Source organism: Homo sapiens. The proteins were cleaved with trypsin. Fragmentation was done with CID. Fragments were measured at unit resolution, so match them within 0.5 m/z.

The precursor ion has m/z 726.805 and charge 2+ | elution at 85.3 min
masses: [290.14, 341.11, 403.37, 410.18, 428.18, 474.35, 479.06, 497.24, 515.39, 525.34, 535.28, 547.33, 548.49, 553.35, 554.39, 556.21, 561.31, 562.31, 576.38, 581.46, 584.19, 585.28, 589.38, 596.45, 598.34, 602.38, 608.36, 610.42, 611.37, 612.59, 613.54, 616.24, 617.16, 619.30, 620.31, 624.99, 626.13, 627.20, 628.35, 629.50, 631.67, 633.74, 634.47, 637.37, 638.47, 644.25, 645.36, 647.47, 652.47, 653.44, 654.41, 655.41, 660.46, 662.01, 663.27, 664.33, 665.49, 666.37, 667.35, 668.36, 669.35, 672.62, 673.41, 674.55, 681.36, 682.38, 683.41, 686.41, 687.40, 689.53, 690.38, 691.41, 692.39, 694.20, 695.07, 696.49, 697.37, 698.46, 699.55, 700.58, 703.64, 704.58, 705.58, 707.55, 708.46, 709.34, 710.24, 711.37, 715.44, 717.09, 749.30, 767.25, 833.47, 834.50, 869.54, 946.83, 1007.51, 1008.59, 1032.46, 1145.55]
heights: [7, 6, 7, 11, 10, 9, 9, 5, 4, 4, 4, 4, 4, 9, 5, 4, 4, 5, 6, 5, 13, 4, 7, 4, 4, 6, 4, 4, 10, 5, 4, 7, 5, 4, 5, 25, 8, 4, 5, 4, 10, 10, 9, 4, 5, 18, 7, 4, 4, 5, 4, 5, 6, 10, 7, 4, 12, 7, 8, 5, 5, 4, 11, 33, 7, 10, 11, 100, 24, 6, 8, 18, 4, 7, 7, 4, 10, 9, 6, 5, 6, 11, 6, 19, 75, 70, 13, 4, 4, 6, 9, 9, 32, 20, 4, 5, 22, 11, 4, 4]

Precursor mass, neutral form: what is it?
It is 1451.595 Da, since (m/z − 1.00728) × 2 gives that value.

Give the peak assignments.
y6 686.41
y7 833.47
y11-18^2+ 624.99
y6 iso1 687.40
y8 1007.51
y7 iso1 834.50
y8 iso1 1008.59
y11^2+ 633.74
b5-18 428.18
b7-18 749.30
b7 767.25
y4 474.35
y3 403.37
y2 290.14
y5 589.38
b4-18 341.11
b6 620.31
b11-18 1145.55
b10-18 1032.46

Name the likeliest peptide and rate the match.
EGDGSC(+71.04)FPDALDR
Reliability: 90%

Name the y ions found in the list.
y2, y3, y4, y5, y6, y7, y8 and y11.